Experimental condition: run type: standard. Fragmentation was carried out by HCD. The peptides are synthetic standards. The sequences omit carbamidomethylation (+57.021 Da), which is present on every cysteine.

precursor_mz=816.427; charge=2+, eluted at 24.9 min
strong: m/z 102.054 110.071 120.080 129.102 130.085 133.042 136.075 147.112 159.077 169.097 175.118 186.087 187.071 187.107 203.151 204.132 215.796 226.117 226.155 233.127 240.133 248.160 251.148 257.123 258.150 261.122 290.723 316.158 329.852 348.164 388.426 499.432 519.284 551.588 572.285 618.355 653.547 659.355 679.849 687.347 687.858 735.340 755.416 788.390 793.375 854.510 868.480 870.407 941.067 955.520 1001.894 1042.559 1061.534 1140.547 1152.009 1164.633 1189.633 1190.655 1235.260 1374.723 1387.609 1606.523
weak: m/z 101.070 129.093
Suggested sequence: VSAGQFSSLHVRDTK (prob. 0.99)
Monoisotopic mass: 1630.8427 Da | Cleavages seen: 11 of 14 | Neutral mass: 1630.839 Da
Ion assignments:
- 101.07: immonium Q
- 110.07: immonium H
- 120.08: immonium F
- 129.10: y1-H2O
- 130.09: y1-NH3
- 147.11: y1
- 169.10: b2-H2O
- 187.11: b2
- 240.13: b3-H2O
- 248.16: y2
- 257.12: internal AGQ
- 258.15: b3
- 519.28: y4
- 572.29: b6-H2O
- 618.36: y5
- 659.36: y11++
- 687.86: y12++
- 755.42: y6
- 955.52: y8
- 1042.56: y9
- 1189.63: y10
- 1374.72: y12